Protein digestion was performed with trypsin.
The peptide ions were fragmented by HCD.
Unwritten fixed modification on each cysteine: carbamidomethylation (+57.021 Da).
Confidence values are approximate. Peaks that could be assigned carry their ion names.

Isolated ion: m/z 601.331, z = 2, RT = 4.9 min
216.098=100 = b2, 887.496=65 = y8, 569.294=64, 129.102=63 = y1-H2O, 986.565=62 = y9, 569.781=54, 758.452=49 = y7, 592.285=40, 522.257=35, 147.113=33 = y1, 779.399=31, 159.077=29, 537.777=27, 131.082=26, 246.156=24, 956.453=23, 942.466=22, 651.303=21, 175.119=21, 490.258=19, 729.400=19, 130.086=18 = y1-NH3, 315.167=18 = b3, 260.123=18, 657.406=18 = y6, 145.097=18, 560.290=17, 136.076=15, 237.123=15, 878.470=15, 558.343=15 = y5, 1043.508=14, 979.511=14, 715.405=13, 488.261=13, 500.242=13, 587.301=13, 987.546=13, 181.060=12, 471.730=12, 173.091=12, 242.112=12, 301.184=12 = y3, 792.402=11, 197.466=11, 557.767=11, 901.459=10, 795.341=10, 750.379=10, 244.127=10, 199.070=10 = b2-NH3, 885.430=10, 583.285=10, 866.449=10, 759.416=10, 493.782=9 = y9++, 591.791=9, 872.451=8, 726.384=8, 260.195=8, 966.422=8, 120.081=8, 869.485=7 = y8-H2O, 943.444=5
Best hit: SQVETVTRPGK (confidence 99%)
Calculated monoisotopic mass: 1200.6463 Da
Share of listed intensity explained: 36%
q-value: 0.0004
Precursor neutral mass: 1200.647 Da
Residues whose order the peaks leave open: S1-Q2, T7-R8, P9-G10